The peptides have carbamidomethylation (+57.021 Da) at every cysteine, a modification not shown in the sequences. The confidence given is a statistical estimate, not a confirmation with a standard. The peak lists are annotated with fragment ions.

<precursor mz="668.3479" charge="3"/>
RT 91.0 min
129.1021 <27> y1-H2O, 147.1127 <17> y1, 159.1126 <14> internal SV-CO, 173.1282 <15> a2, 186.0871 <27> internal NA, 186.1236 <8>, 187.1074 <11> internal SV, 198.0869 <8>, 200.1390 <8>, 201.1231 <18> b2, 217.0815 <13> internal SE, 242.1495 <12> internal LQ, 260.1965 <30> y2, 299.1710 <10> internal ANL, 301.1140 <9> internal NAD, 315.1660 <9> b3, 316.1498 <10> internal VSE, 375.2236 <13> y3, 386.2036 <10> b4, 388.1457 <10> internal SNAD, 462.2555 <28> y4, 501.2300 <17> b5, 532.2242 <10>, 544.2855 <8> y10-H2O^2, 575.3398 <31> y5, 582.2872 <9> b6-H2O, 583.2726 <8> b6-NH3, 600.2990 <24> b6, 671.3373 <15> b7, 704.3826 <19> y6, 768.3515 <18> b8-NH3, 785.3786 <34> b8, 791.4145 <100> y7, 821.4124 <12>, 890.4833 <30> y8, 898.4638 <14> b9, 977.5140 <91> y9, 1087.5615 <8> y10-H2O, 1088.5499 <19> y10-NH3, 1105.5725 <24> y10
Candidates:
1) LSNADVANLQSVSELSDLK - high, 99%
PTMs: none | Elemental formula: C84H143N23O33 | Theoretical neutral mass: 2002.0219 Da | Mass error: +0.0 ppm | Matched intensity: 94% | Cleavages seen: 17 of 18 | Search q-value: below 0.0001

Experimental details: Digestion protease: trypsin. Fragmentation by HCD; spectra measured on Orbitrap Exploris 480.